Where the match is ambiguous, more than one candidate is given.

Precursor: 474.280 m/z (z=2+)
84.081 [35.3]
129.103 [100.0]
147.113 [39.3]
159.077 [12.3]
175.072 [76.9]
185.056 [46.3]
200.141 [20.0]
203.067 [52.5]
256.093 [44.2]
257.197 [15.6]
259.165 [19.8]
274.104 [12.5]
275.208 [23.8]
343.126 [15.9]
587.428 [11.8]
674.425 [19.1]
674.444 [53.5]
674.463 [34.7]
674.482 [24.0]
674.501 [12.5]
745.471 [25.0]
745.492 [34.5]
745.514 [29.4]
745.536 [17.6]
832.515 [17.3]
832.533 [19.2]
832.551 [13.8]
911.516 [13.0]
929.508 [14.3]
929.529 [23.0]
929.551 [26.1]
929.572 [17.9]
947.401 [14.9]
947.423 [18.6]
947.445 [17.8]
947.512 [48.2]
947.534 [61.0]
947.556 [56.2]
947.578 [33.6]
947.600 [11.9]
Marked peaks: [(147.113, "y1+"), (275.208, "y2+"), (587.428, "y5+"), (674.463, "y6+"), (745.492, "y7+"), (832.533, "y8+"), (203.067, "b2+"), (274.104, "b3+"), (129.103, "y1-H2O+"), (257.197, "y2-H2O+"), (185.056, "b2-H2O+"), (256.093, "b3-H2O+"), (343.126, "b4-H2O+"), (175.072, "a2+"), (947.556, "precursor+"), (84.081, "K-NH3 immonium")]
Best candidate: DSASLAKKK
Estimated probability: 0.99
Modifications: none; Chemical formula: C40H74N12O14; Protein match: Lysine-specific demethylase 3B (KDM3B, Q7LBC6); Position in protein: 682-690; Order not shown by the fragments: L5-K7

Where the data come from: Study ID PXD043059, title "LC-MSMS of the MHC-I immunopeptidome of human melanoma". The sample material stems from Homo sapiens. Sample conditions: extract: MHC class I immunoprecipitated peptides. Take into account that no protease digestion was applied to these peptides. The instrument used was orbitrap.